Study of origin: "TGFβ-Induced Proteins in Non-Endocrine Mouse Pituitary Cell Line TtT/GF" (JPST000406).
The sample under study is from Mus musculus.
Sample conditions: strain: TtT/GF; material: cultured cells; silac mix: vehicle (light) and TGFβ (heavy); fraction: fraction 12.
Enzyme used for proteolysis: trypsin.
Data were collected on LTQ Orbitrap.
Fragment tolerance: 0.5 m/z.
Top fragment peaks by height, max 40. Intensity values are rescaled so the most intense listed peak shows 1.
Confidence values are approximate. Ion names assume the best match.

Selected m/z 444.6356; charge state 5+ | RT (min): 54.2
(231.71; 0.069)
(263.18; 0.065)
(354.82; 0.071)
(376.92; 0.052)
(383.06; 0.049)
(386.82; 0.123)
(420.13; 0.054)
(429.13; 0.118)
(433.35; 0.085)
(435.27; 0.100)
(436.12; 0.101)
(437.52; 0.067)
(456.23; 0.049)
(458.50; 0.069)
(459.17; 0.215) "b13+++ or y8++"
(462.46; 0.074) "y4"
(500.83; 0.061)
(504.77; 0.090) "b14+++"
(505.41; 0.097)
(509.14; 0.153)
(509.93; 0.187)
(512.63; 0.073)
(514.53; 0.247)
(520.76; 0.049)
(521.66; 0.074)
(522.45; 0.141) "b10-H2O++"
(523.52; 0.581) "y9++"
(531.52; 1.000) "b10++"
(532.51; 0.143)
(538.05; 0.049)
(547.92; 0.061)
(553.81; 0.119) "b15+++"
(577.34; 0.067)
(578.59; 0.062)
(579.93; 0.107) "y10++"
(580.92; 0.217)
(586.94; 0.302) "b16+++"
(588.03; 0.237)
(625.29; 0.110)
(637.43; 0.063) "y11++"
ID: AISHEHSPSDLEAHFVPLVK[+6.0201]
ID confidence: 0.80